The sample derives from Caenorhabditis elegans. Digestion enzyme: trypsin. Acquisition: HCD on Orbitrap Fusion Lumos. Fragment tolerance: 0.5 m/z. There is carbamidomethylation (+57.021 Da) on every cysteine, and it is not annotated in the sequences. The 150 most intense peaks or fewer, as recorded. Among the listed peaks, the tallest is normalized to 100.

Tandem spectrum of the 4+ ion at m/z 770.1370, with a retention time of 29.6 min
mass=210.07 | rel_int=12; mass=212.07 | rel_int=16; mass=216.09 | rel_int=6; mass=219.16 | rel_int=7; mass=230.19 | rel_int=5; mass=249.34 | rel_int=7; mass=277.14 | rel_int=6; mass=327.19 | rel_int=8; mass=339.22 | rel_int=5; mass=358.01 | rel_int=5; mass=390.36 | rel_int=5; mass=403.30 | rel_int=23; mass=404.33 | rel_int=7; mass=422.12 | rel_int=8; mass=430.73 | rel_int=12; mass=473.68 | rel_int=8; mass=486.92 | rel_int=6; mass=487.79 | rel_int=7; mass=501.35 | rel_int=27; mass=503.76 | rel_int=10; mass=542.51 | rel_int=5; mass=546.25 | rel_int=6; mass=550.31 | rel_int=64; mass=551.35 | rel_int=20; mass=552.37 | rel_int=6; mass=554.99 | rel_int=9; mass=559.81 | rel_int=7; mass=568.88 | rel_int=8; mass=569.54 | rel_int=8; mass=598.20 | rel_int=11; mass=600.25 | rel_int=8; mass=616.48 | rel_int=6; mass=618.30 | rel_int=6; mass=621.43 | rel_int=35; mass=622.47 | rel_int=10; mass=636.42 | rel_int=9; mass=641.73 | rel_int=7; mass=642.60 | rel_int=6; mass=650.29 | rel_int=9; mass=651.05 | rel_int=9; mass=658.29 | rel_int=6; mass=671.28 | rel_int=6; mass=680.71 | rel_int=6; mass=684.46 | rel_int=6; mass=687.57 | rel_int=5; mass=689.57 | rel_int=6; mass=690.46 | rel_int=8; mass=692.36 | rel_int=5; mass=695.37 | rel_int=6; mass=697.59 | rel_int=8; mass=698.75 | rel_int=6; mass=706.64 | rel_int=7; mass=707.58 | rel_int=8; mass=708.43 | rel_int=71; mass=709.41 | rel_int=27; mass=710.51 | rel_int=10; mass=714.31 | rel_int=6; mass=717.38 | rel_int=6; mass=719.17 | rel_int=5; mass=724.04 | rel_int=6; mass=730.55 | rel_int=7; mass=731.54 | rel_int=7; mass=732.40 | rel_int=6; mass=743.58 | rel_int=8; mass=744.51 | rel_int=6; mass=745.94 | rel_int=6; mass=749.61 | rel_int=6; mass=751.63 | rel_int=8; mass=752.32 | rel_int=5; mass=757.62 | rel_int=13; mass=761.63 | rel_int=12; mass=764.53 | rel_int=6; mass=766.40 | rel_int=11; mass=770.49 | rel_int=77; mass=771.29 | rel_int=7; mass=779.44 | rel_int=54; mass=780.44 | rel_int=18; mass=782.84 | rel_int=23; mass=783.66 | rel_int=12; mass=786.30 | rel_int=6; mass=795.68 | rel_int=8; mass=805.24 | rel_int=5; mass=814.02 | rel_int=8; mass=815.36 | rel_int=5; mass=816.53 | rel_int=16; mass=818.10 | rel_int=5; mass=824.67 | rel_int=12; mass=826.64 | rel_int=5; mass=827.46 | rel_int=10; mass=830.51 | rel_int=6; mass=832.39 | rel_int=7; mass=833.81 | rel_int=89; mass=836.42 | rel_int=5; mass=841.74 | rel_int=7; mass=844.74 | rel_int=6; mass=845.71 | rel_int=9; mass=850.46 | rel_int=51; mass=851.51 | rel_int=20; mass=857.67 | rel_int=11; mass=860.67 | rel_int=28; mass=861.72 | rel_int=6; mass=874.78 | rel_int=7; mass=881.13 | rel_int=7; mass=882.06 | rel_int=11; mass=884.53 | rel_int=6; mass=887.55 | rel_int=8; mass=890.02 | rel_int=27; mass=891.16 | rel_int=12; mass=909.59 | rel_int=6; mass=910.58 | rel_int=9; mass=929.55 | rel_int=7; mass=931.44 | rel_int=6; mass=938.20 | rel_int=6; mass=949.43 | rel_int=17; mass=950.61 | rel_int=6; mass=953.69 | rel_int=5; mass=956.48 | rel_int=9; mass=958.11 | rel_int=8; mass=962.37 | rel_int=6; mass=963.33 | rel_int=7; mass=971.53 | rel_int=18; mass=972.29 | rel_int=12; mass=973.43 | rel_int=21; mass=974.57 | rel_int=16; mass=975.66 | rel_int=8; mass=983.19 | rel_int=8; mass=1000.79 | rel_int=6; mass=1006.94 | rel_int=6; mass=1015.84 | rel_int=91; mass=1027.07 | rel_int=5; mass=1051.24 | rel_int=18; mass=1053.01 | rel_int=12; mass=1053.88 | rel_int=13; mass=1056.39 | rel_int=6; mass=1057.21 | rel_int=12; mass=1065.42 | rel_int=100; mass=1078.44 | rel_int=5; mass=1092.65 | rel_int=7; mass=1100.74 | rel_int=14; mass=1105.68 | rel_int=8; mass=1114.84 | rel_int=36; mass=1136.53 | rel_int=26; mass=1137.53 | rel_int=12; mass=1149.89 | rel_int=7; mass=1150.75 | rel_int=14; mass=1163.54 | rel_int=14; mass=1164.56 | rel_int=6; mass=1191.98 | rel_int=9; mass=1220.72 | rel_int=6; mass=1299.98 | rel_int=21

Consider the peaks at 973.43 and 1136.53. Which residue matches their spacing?
It works out to 163.10, which fits tyrosine (Y) (residue mass 163.06).

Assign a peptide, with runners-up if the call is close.
MKENQTQIYYITGESKDVVAASAFVER, probability 99%

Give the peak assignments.
403.30 [y3], 550.31 [y4], 621.43 [y5], 708.43 [y6], 779.44 [y7], 850.46 [y8], 949.43 [y9], 1163.54 [y11], 833.81 [y16 2+], 890.02 [y17 2+], 971.53 [y18 2+], 1053.01 [y19 2+], 430.73 [b7 2+], 973.43 [b8], 1136.53 [b9], 568.88 [b9 2+], 650.29 [b10 2+], 757.62 [b12 2+], 958.11 [b16 2+], 1015.84 [b17 2+], 1065.42 [b18 2+], 1114.84 [b19 2+], 956.48 [b8-NH3], 1105.68 [b19-H2O 2+], 782.84 [y15 2+ or y21 3+], 404.33 [y3 M+1], 551.35 [y4 M+1], 622.47 [y5 M+1], 709.41 [y6 M+1], 780.44 [y7 M+1], 851.51 [y8 M+1], 950.61 [y9 M+1], 974.57 [b8 M+1], 1137.53 [b9 M+1], 1164.56 [y11 M+1]

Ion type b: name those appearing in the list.
b7, b8, b9, b10, b12, b16, b17, b18 and b19.